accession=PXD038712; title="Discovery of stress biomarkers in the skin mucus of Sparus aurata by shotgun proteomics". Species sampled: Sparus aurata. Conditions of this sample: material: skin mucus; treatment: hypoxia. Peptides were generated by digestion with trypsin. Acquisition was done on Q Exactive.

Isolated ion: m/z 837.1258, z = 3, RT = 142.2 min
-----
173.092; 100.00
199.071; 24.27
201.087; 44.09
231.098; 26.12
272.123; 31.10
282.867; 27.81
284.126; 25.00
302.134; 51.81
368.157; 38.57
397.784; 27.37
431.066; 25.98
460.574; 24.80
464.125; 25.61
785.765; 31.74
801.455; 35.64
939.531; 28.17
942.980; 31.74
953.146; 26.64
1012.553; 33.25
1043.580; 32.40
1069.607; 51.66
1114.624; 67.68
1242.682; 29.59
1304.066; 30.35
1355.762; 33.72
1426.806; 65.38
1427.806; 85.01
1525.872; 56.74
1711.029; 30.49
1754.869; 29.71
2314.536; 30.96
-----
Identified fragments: 173.092 -> b2, 201.087 -> internal AE, 272.123 -> internal AEA, 284.126 -> b3-H2O, 302.134 -> b3, 801.455 -> y6, 939.531 -> y16-NH3²⁺, 1012.553 -> y17²⁺, 1043.580 -> y8, 1114.624 -> y9, 1242.682 -> y10, 1355.762 -> y11, 1426.806 -> y12, 1427.806 -> y12 isotope, 1525.872 -> y13
Candidates, best first:
  TAEALEQQLVALQAEIEQLRQK (prob. 0.90)
Precursor error: +0.3 ppm | Explained intensity: 60% | Backbone bonds with an ion: 10 of 21 | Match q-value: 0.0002 | Protein match: Kinectin 1 (KTN1, A0A671USX8) | Location: 821-842 | Neutral mass: 2508.356 Da | Residues the ladder does not order: T1-A2, A4-L5, E6-L9, E15-I16, E17-K22